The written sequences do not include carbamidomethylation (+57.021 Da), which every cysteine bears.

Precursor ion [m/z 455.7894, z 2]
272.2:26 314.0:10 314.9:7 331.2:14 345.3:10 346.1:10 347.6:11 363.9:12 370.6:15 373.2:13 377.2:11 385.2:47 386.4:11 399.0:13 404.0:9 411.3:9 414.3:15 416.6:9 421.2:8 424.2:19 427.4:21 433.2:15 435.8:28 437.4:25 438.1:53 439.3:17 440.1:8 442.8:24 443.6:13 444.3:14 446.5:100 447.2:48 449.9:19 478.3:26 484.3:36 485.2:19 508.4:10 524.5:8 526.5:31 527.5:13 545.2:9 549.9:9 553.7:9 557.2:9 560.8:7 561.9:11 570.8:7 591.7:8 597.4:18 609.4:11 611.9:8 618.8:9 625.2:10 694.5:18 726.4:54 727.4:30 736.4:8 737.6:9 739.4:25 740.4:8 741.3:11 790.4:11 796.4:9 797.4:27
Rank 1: IAEIVIPR [0.99]
Elemental formula: C42H75N11O11
Monoisotopic mass: 909.5648 Da
Mass error: -0.6 ppm
Share of listed intensity explained: 36%
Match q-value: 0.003
Organism: Ceratopteris richardii
Observed mass: 909.564 Da
Explained peaks:
272.2	y2
385.2	y3
484.3	y4
597.4	y5
726.4	y6
797.4	y7
314.0	b3
526.5	b5
736.4	b7
508.4	b5-H2O
446.5	parent-H2O++
527.5	b5 13C
727.4	y6 13C

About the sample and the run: The sample analysed here came from Ceratopteris richardii. Sample details: run type: fraction series; material: frond extract; extract: native extract, size exclusion chromatography. Protease for the digest: trypsin. Run on Orbitrap Fusion. Fragment tolerance: 0.5 m/z.